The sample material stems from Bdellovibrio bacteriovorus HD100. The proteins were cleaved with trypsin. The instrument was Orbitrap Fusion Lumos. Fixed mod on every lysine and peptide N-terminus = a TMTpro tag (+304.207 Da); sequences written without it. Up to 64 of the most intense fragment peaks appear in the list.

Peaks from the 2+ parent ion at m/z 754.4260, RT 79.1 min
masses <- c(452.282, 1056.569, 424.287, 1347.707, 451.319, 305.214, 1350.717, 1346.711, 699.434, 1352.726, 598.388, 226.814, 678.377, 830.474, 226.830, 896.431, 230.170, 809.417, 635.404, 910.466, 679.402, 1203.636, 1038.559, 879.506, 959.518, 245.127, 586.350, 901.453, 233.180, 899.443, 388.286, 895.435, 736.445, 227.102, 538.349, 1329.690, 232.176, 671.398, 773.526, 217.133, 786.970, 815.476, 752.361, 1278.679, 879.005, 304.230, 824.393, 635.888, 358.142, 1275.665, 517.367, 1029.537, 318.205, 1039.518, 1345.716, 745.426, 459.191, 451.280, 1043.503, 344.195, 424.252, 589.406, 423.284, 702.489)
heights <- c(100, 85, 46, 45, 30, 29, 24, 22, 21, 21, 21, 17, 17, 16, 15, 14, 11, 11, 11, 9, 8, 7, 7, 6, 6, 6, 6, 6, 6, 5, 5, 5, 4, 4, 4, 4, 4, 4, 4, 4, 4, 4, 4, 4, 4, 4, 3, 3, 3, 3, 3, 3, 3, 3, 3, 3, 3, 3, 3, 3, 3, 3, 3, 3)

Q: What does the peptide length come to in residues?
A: A total of 7 residues.

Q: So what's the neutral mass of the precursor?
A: 1506.837 Da, from (m/z − 1.00728) × 2.

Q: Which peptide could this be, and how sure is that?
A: FPEMTFK
Certainty: 99%
Could also be: nothing close

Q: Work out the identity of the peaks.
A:
452.282,b1
1056.569,y6
424.287,a1
451.319,y1
305.214,tag ion
699.434,y3
598.388,y2
678.377,b3
830.474,y4
809.417,b4
910.466,b5
1038.559,y6-H2O
959.518,y5
227.102,internal PE
358.142,internal PEM
1039.518,b6-H2O
745.426,prec-H2O(2+)
459.191,internal PEMT